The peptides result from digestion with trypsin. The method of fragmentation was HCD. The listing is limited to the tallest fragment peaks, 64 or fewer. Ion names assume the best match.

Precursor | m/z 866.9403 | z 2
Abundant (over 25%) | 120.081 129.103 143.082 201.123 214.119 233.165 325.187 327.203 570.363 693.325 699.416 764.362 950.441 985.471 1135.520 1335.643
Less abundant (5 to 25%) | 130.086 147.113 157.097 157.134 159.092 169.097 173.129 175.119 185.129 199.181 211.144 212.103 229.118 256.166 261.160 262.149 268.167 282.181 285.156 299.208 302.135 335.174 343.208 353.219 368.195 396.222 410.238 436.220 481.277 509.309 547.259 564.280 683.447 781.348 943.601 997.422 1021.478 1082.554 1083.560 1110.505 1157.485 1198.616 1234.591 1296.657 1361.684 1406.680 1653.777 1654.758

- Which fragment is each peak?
  - 147.113: y1 +K
- 335.174: y3 +GM
- 436.220: y4 +T
- 564.280: y5 +Q
- 693.325: y6 +E
- 764.362: y7 +A
- 950.441: y8 +W
- 1021.478: y9 +A
- 1135.520: y10 +N
- 1234.591: y11 +V
- 1335.643: y12 +T
- 1406.680: y13 +A
- 143.082: b2 +AA
- 214.119: b3 +A
- 327.203: b4 +L
- 129.103: y1-H2O
- 130.086: y1-NH3
- 547.259: y5-NH3
- 481.277: b6-H2O
- 299.208: a4
- 256.166: int AAL
- 285.156: int VNA
- 159.092: Imm-W

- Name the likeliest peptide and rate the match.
  AAALATVNAWAEQTGMK
ID confidence: 0.99

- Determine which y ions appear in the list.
  y1, y3, y4, y5, y6, y7, y8, y9, y10, y11, y12 and y13.